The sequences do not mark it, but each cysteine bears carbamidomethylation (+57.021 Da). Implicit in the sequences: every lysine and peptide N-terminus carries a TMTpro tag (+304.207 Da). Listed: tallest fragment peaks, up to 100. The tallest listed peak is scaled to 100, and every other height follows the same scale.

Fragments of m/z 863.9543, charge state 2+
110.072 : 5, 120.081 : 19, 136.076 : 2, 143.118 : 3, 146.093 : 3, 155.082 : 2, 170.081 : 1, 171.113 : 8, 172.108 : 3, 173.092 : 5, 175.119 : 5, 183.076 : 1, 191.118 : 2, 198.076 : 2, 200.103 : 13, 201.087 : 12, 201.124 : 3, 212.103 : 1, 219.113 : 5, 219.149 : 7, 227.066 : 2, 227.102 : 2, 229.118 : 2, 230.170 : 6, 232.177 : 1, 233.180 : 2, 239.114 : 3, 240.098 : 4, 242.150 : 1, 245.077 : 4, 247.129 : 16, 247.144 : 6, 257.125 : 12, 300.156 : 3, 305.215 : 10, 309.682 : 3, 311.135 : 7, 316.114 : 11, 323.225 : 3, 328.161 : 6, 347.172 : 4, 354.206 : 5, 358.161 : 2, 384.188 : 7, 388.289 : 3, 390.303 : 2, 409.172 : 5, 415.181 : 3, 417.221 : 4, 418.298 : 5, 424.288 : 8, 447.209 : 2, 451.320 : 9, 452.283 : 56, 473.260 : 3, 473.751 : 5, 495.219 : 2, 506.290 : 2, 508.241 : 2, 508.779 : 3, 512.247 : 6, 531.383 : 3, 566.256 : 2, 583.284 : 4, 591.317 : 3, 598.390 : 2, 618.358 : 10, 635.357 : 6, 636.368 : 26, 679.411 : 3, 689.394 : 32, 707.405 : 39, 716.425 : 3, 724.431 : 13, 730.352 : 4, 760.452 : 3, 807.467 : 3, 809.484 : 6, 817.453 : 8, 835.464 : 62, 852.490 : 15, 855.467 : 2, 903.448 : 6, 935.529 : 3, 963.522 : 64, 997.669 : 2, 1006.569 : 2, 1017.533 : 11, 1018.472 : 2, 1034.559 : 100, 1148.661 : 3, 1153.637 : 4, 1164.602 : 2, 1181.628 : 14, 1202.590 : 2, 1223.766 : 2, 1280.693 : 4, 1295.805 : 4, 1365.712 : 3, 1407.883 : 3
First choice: FPSAQQAFVAEDL (99%)
Molecular formula: C73[13C]7H120N16[15N]2O24 | Source protein: Large proline-rich protein BAG6-like (LOC103054836, A0A9F2R6D2) | Organism: Python bivittatus | Residues the ladder does not order: P2-S3, A10-E11, D12-L13
Identified fragments: y2 at 247.129, y4 at 447.209, b1 at 452.283, b3 at 636.368, b4 at 707.405, b5 at 835.464, b6 at 963.522, b7 at 1034.559, b8 at 1181.628, b9 at 1280.693, y2-H2O at 229.118, y3-H2O at 358.161, b3-H2O at 618.358, b4-H2O at 689.394, b5-H2O at 817.453, b7-NH3 at 1017.533, b8-NH3 at 1164.602, a1 at 424.288, a4 at 679.411, a5 at 807.467, a6 at 935.529, a7 at 1006.569, a8 at 1153.637, VA-CO internal at 143.118, VA internal at 171.113, AQ-CO internal at 172.108, AE-CO internal at 173.092, AE-H2O internal at 183.076, AF-CO internal at 191.118, AQ internal at 200.103, AE internal at 201.087, AF internal at 219.113, FV-CO internal at 219.149, ED-H2O internal at 227.066, ED internal at 245.077, FV internal at 247.144, QQ internal at 257.125, VAE internal at 300.156, AED internal at 316.114, AQQ internal at 328.161, QAF internal at 347.172, PSAQ internal at 384.188, VAED internal at 415.181, PSAQQ internal at 512.247, PSAQQA internal at 583.284, immonium F at 120.081, tag ion at 305.215

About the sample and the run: The sample was prepared from Python bivittatus. Sample details: material: heart ventricle tissue; mixed: pooled feeding timepoints (TMT multiplex). Proteolysis: trypsin. MS used: Q Exactive HF-X. These are deconvoluted peaks, so an ion of higher charge, the precursor included, can appear at its 1+ m/z.